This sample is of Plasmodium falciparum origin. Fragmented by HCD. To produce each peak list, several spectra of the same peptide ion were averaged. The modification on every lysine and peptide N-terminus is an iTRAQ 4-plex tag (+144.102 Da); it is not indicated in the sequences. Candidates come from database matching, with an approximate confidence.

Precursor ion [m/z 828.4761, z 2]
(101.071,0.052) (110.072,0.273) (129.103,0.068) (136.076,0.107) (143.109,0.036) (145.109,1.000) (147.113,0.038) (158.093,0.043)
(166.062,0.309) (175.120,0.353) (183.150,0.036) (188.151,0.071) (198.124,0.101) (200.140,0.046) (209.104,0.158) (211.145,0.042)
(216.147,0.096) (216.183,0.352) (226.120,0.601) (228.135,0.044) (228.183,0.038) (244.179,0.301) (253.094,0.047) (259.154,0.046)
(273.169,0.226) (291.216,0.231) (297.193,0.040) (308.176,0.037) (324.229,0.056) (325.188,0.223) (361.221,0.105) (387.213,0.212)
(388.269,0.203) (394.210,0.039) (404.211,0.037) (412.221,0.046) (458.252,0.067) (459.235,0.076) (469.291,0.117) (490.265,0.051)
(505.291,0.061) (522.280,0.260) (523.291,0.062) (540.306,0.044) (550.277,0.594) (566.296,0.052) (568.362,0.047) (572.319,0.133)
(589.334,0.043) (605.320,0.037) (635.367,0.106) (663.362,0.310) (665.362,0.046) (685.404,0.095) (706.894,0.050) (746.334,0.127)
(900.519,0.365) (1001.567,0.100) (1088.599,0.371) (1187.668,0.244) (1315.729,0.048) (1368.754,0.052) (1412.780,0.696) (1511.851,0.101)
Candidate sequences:
  VPQVSTPTLVEVSR, probability 99%
Modifications: only the fixed ones; Formula: C70[13C]3H126N19[15N]O23; Calculated monoisotopic mass: 1654.9376 Da; Matched intensity: 46%
Annotated peaks: 101.071 -> imm(Q), 145.109 -> cleaved tag, 158.093 -> y1-17, 175.120 -> y1, 216.183 -> a1, 244.179 -> b1, 325.188 -> internal-PQV, 361.221 -> y3, 412.221 -> internal-PQVS, 469.291 -> b3, 490.265 -> y4, 540.306 -> internal-PTLVE, 568.362 -> b4, 589.334 -> y5, 706.894 -> y13(2+), 900.519 -> y8, 1001.567 -> y9, 1088.599 -> y10, 1187.668 -> y11, 1315.729 -> y12, 1412.780 -> y13